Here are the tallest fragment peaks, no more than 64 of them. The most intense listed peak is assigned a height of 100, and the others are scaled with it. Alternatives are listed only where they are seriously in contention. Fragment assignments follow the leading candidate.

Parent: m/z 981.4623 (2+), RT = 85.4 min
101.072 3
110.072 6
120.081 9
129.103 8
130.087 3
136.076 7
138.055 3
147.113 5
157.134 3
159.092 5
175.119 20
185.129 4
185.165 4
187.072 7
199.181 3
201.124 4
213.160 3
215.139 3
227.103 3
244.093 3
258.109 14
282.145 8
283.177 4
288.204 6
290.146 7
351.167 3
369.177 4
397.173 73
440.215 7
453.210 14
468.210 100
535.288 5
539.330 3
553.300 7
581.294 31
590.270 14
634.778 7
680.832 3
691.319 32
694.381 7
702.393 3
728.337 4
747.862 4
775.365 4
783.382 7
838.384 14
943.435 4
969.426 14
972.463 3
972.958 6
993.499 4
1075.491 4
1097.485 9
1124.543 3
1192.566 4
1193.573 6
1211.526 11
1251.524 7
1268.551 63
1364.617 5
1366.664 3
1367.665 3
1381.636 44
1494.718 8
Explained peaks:
y1: 175.119
y2: 290.146
y3: 453.210
y4: 590.270
y5: 691.319
y6: 838.384
y7: 969.426
y8: 1097.485
y9: 1211.526
y10: 1268.551
y10++: 634.778
y11: 1381.636
y12: 1494.718
y12++: 747.862
y13++: 783.382
b3: 282.145
b4: 397.173
b5: 468.210
b6: 581.294
b7: 694.381
b10: 993.499
b11: 1124.543
y10-NH3: 1251.524
y11-NH3: 1364.617
a4: 369.177
a5: 440.215
a6: 553.300
prec-H2O++: 972.463
prec-NH3++: 972.958
AI-CO internal: 157.134
AI internal: 185.129
AD internal: 187.072
ADA internal: 258.109
imm. Q: 101.072
imm. H: 110.072
imm. F: 120.081
imm. Y: 136.076
Call: [Gln->pyro-Glu]-QVADAILGNQMFTHYDR - 99%
Mass error: -0.1 ppm
Explained intensity: 85%
Bonds covered: 14 of 16
Organism: Homo sapiens
Observed mass: 1960.910 Da
Order not shown by the fragments: Q1-A3

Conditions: The sample was sourced from Homo sapiens. The data were collected using HCD fragmentation.